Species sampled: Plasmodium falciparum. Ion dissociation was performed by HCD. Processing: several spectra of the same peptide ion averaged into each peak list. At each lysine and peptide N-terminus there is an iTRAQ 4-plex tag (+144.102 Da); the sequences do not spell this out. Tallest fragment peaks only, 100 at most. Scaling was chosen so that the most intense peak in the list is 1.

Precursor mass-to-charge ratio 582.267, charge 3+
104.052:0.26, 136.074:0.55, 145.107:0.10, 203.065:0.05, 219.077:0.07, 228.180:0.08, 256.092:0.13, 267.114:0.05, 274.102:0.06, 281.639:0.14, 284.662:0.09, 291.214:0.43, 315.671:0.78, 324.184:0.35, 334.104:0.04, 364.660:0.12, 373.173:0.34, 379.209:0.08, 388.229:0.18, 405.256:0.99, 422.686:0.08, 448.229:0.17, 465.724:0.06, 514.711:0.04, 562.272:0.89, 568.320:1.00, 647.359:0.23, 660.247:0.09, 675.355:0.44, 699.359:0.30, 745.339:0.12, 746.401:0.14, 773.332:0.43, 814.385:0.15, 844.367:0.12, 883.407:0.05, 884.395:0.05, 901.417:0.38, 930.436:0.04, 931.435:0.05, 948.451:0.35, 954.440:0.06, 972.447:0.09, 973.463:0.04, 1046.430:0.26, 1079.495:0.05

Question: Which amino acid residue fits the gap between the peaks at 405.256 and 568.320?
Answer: The spacing comes out at 163.064. That corresponds to tyrosine (Y), residue mass 163.063.

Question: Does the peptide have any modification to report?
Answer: Yes, the following: phosphorylation on S3.

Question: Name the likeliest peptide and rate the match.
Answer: SFS(+79.97)NIASDMYNK
Confidence: highly likely, 85%
Also possible: S(+79.97)FSNIASDMYNK, less likely, 10%

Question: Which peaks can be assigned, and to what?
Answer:
ion	m/z
y3	568.32
y2	405.26
b4-H3PO4	562.27
imm Y	136.07
b5-H3PO4	675.36
y1	291.21
b5	773.33
y6	901.42
b8-H3PO4	948.45
y4	699.36
b8	1046.43
imm M	104.05
y2-NH3	388.23
b3-H3PO4	448.23
y5	814.39
b6-H3PO4	746.40
int(ASD-H2O)	256.09
a5	745.34
b6	844.37
intact tag	145.11
y3^2+	284.66
y7	972.45
b4	660.25
b2	379.21
int(ASD)	274.10
y7-H2O	954.44
int(SD)	203.07
b9-H3PO4	1079.50
y6-H2O	883.41
y6-NH3	884.40
int(SDM)	334.10
y7 isotope	973.46

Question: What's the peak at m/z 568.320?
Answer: The identity of the m/z 568.320 peak is y3: the last 3 residues (YNK), charge 1+.

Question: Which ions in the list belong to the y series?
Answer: y1, y2, y3, y4, y5, y6 and y7.